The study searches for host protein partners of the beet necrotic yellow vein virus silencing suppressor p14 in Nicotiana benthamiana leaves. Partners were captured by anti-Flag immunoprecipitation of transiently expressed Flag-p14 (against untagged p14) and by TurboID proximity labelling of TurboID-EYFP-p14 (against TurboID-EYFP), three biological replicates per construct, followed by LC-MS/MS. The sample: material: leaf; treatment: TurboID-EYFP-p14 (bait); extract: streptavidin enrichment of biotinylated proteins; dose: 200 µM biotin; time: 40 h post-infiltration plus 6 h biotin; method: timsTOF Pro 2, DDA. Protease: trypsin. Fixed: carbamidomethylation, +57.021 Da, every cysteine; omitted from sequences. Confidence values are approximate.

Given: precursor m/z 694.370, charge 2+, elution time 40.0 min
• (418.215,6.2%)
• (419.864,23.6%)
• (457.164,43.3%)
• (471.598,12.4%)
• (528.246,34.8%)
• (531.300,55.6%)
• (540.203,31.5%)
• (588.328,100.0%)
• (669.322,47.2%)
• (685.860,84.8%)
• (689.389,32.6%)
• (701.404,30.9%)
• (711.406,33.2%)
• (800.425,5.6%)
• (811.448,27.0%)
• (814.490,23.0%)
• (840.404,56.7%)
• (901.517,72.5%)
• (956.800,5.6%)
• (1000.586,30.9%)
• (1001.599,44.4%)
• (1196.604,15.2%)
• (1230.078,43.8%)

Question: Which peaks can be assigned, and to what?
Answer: y(3)+ = 418.215, y(4)+ = 531.300, y(5)+ = 588.328, y(6)+ = 701.404, y(7)+ = 814.490, y(8)+ = 901.517, y(9)+ = 1000.586, b(7)-H2O+ = 669.322, b(9)-NH3+ = 840.404, b(12)-NH3+ = 1196.604, precursor-NH3++ = 685.860

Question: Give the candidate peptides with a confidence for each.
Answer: TDGNVSLIGLWGR [confident, 99%]

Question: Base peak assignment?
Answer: The peak at m/z 588.328 belongs to y(5)+, i.e. the last 5 residues (GLWGR), charge 1+.

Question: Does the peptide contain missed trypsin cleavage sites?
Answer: No, none.